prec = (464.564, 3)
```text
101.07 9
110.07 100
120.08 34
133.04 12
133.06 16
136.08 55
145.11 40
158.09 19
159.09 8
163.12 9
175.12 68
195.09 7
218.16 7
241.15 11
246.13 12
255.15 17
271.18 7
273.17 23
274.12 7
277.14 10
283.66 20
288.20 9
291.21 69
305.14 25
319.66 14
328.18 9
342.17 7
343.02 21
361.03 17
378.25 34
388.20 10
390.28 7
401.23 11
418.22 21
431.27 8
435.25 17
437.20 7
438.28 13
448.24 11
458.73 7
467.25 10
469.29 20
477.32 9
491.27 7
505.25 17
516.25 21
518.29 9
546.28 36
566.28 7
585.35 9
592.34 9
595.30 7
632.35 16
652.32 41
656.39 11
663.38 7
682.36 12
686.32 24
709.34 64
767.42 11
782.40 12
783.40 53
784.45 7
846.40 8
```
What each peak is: y1 at 175.12, y2 at 288.20, y3 at 448.24, y4 at 595.30, y5 at 652.32, y6 at 709.34, y7 at 846.40, b1 at 305.14, b2 at 418.22, b3 at 546.28, b4++ at 342.17, y1-NH3 at 158.09, y2-NH3 at 271.18, a1 at 277.14, a3 at 518.29, imm Q at 101.07, imm H at 110.07, imm F at 120.08, imm C(cam) at 133.04, whole tag at 145.11
Hits: {"[iTRAQ4plex]-C[Carbamidomethyl]LQHGGFC[Carbamidomethyl]LR": 0.99}
Elemental formula: C56[13C]3H94N19[15N]O15S2
Bonds covered: 9 of 9
Organism: Mus musculus
Order not shown by the fragments: none

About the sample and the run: Species: Mus musculus. Proteolysis: trypsin. Data were collected on Q Exactive.